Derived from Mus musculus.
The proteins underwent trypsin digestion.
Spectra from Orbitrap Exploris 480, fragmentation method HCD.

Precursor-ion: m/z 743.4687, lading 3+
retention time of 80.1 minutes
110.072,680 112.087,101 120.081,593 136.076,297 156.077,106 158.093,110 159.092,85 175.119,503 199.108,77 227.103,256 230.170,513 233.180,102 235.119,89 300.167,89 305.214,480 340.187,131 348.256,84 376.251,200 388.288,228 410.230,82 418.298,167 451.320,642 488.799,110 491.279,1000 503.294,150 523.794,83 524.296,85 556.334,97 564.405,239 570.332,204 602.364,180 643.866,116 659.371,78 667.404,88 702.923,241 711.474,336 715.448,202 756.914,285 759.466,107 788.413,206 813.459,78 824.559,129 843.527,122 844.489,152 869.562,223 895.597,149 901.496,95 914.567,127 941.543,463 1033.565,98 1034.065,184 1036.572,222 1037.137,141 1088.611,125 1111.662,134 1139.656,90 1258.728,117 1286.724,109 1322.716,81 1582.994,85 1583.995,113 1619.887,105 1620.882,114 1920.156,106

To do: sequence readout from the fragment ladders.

The precursor at m/z 743.4687 with charge 3+ has a neutral mass of 2227.384 Da.

The y ladder begins at 19.018 (water plus a proton) and is read from the C-terminus:
y1 451.320: +432.302 = K(+304.21)
y2 564.405: +113.085 = L/I
y3 711.474: +147.069 = F
y4 824.559: +113.085 = L/I
y5 895.597: +71.038 = A
From the final y ion to the full peptide (MH+): 1332.79 = a gap, not read here

For the b series, read from the N-terminus and start from a proton (1.007):
b1 376.251: +375.244 = A with the terminal +304.21
b2 491.279: +115.028 = D
b4 659.371: +168.092 = a gap, perhaps A + P
b5 788.413: +129.042 = E
b6 901.496: +113.083 = L/I

b 901.496 plus y 895.597 differs from the neutral mass plus two protons by 432.31 = K(+304.21)

These steps get as far as (tmtpro)-AD[168.092 Da]ELK(tmtpro)ALFLK(tmtpro), leaving the gaps open. Leu and Ile weigh the same, so both are written L.

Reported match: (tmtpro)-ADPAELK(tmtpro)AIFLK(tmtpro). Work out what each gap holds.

The gap of 168.092 is PA, calculated 168.090.
The whole peptide comes to 2227.376 Da, against 2227.384 measured.

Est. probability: 99%
Ions assigned: 451.32 (y1 +K(tmtpro)); 564.41 (y2 +L); 711.47 (y3 +F); 824.56 (y4 +I); 895.60 (y5 +A); 869.56 (y10(2+)); 376.25 (b1 +(tmtpro)-A); 491.28 (b2 +D); 659.37 (b4 +PA); 788.41 (b5 +E); 901.50 (b6 +L); 667.40 (b7(2+) +K(tmtpro)); 702.92 (b8(2+) +A); 759.47 (b9(2+) +I); 348.26 (a1); 843.53 (int(PAELK(tmtpro))); 914.57 (int(PAELK(tmtpro)A)); 120.08 (immonium F); 305.21 (tag ion)